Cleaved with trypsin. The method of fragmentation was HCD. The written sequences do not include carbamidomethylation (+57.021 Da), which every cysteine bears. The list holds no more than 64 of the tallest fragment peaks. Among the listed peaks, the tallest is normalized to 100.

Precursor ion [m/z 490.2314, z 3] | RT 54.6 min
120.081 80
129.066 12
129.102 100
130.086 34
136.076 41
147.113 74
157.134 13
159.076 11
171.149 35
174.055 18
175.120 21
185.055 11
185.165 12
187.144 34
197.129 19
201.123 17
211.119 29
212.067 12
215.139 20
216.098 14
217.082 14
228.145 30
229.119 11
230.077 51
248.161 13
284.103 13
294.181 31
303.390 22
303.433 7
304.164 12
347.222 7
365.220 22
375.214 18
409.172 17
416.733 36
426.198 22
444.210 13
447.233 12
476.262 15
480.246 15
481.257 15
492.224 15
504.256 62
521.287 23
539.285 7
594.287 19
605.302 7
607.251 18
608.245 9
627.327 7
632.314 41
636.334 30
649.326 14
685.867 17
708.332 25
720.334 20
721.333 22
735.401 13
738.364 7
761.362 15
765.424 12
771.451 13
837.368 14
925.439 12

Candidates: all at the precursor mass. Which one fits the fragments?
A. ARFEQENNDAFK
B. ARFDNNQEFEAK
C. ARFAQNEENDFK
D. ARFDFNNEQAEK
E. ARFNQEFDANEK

A, which is ARFEQENNDAFK. A count of matched b and y ions gives 12 for A, 3 for B, 4 for C, 3 for D and 3 for E.

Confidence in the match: 99%
Assignments:
| m/z | ion |
|---|---|
| 120.081 | immonium F |
| 129.102 | y1-H2O |
| 130.086 | y1-NH3 |
| 147.113 | y1 |
| 211.119 | b2-NH3 |
| 228.145 | b2 |
| 294.181 | y2 |
| 347.222 | a3 |
| 365.220 | y3 |
| 375.214 | b3 |
| 476.262 | a4 |
| 480.246 | y4 |
| 504.256 | b4 |
| 594.287 | y5 |
| 632.314 | b5 |
| 708.332 | y6 |
| 761.362 | b6 |
| 837.368 | y7 |